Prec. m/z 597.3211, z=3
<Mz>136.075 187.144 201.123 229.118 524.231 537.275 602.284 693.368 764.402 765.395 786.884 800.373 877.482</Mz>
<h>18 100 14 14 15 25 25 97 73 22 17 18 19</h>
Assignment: LDEMLPTILAGVTNFR
Reliability: 0.90
Lower-ranked matches: none close
PTMs: none
Chemical formula: C80H132N20O24S
Calculated mass: 1788.9444 Da
Mass error: -1.6 ppm
Explained intensity: 62%
Backbone bonds with an ion: 7 of 15
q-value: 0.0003
From protein: eIF-2-alpha kinase activator GCN1 (GCN1, P33892)
Taxon: Saccharomyces cerevisiae
Fragment ions: 693.37 -> y6 | 764.40 -> y7 | 537.28 -> y4 | 602.28 -> b5 | 877.48 -> y8 | 800.37 -> b7 | 201.12 -> a2 | 229.12 -> b2

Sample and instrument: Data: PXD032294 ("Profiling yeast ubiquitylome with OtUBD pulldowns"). organism=Saccharomyces cerevisiae. The sample: material: whole cell lysate, affinity pulldown eluate; medium: YPD; time: mid-exponential phase. Digested with trypsin. Tandem mass spectra were obtained on Q Exactive.